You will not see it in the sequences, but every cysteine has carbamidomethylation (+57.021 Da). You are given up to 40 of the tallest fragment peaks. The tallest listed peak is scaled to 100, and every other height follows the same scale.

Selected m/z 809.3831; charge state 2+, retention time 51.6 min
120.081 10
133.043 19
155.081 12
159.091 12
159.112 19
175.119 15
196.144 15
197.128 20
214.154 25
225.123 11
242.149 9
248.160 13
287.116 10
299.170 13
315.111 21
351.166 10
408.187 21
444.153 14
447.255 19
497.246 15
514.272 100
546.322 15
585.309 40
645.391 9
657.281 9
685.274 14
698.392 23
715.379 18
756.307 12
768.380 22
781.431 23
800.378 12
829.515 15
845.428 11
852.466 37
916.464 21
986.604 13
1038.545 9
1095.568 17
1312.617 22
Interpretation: QLGCGWAM[Oxidation]LAPGNAR (0.99)
Modified residues: oxidation on M8; Monoisotopic mass: 1616.7552 Da; Cleavages seen: 8 of 14; Protein: Scavenger receptor cysteine-rich domain-containing protein DMBT1 (DMBT1, Q9UGM3); Location: 534-548; Taxon: Homo sapiens
What each peak is:
- y1, 175.12
- y5, 514.27
- y6, 585.31
- y7, 698.39
- y8, 845.43
- y9, 916.46
- b2, 242.15
- b3, 299.17
- y5-NH3, 497.25
- y8-CH4SO, 781.43
- y9-CH4SO, 852.47
- y10-CH4SO, 1038.55
- y11-CH4SO, 1095.57
- y13-CH4SO, 1312.62
- b2-NH3, 225.12
- b6-NH3, 685.27
- b7-NH3, 756.31
- a2, 214.15
- prec-H2O++, 800.38
- int(PG), 155.08
- C(cam) immonium, 133.04
- W immonium, 159.09
Further peaks fit a co-eluting peptide: SVPGCEGVALVVAQTK [z=2] - y2 248.16, y4 447.26, y5 546.32, y6 645.39, y8 829.52

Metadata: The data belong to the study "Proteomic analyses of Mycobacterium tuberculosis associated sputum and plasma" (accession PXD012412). The study's record names Mycobacterium tuberculosis and Homo sapiens. Sample details: extract: FASP tryptic digest. Enzyme: trypsin. MS instrument: Q Exactive | fragmentation: HCD.